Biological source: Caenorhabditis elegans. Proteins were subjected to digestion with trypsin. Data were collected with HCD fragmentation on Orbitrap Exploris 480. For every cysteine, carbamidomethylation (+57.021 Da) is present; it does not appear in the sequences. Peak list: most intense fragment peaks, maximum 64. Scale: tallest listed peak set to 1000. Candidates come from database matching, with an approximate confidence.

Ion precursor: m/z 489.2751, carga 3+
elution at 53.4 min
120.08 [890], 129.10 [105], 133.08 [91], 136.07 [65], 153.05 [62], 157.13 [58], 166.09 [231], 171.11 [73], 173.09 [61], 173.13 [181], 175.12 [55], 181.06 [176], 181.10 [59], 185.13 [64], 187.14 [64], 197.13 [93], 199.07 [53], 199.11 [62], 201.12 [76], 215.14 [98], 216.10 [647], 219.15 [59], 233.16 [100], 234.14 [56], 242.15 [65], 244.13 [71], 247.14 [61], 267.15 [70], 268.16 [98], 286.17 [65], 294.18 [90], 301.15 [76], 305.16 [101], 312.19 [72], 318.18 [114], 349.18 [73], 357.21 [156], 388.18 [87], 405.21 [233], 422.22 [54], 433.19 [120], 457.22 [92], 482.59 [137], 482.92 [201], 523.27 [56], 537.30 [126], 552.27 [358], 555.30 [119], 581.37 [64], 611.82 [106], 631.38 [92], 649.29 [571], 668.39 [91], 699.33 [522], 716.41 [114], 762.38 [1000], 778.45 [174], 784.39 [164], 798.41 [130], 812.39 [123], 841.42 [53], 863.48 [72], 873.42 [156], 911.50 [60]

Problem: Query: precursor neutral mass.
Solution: It is 1464.803 Da, since (m/z − 1.00728) × 3 gives that value.

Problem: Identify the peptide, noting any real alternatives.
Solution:
* ITAAPTLVFFSNGK (confidence 0.99)

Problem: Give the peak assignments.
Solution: 120.08 Imm-F; 129.10 y1-H2O; 187.14 a2; 197.13 b2-H2O; 215.14 b2; 244.13 internal TAA; 268.16 b3-H2O; 286.17 b3; 294.18 internal PTL-H2O; 301.15 y3-NH3; 312.19 internal PTL; 318.18 y3; 357.21 b4; 388.18 y4-NH3; 405.21 y4; 537.30 b6-H2O; 552.27 y5; 555.30 y10²⁺; 668.39 b7; 699.33 y6; 798.41 y7; 911.50 y8

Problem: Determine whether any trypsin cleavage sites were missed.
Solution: Missed cleavages: none.

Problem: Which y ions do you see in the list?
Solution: y3, y4, y5, y6, y7, y8 and y10.

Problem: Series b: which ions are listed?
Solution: b2, b3, b4 and b7.

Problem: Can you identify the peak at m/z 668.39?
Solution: m/z: 668.39 | Ion: b7 | Description: the first 7 residues (ITAAPTL), charge 1+